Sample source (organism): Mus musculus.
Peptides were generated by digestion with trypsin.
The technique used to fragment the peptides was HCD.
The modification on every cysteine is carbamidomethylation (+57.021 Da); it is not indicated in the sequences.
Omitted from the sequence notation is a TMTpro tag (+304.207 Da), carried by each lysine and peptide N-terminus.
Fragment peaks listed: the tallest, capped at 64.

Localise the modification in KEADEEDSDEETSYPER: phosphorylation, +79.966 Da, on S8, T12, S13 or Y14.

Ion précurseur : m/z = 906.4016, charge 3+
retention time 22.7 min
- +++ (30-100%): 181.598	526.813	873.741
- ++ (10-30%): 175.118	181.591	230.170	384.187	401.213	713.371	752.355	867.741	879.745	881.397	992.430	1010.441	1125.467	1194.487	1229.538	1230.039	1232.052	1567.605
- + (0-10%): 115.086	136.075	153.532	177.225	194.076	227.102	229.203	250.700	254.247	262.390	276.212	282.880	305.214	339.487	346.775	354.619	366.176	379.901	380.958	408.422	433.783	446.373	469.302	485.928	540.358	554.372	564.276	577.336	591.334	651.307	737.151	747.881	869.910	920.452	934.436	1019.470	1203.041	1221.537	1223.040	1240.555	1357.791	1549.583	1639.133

Modified at S8: KEADEEDS[Phospho]DEETSYPER. It is S8, and not T12, that fits y6 at 752.355, y8 at 1010.441 and y9 at 1125.467. The site that agrees with y6 at 752.355, y8 at 1010.441 and y9 at 1125.467 is S8 and not S13. With the modification on S8 there is a fit to y6 at 752.355, y8 at 1010.441 and y9 at 1125.467; with it on Y14 there is not.

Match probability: 99%
Fragment ions: 873.741 (parent-H3PO4+++), 526.813 (b4++), 1010.441 (y8), 175.118 (y1), 384.187 (y3-NH3), 752.355 (y6), 1194.487 (y10-H3PO4), 401.213 (y3), 1125.467 (y9), 713.371 (b7++), 992.430 (y8-H2O), 1567.605 (y13-H3PO4), 881.397 (y7), 591.334 (b5++), 651.307 (y5), 305.214 (cleaved tag), 469.302 (b3++), 869.910 (b10-H3PO4++), 433.783 (b2++), 564.276 (y4), 747.881 (b8-H3PO4++), 934.436 (b11-H3PO4++), 136.075 (immonium Y), 227.102 (internal-PE)